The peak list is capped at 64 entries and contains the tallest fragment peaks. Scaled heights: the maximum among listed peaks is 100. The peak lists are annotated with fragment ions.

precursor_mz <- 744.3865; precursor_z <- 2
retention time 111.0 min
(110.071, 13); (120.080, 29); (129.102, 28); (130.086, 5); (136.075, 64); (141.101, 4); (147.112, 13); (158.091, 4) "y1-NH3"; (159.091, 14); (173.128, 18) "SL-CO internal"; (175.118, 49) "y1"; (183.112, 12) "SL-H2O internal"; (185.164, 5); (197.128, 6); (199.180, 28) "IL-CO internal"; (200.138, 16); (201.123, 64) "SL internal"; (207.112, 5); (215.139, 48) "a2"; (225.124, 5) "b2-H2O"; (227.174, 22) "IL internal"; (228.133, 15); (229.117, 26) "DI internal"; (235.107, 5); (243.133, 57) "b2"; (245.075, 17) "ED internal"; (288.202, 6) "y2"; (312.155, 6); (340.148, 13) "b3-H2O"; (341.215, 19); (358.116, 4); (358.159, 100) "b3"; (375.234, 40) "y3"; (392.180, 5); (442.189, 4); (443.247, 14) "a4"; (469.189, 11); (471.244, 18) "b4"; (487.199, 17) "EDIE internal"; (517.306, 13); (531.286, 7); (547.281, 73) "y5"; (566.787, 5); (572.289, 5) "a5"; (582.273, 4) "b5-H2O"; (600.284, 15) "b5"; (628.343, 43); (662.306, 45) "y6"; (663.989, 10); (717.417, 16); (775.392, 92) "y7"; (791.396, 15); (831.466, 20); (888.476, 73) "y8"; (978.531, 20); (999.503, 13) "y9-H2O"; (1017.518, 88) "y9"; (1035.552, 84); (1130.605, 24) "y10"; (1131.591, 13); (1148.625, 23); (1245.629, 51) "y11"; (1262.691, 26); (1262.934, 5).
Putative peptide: LEDIEILDGDSLR [0.99]
Modifications: none
Formula: C63H106N16O25
Mass error: +4.7 ppm
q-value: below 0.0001
Order taken from the database: L1-E2, G9-D10

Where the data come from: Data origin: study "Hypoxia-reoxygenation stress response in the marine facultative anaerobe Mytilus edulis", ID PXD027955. The sample was prepared from Mytilus edulis. Experimental condition: material: digestive gland mitochondria; extract: phosphoprotein enrichment; treatment: normoxic control. Digestion enzyme: trypsin. Instrument of acquisition: Q Exactive.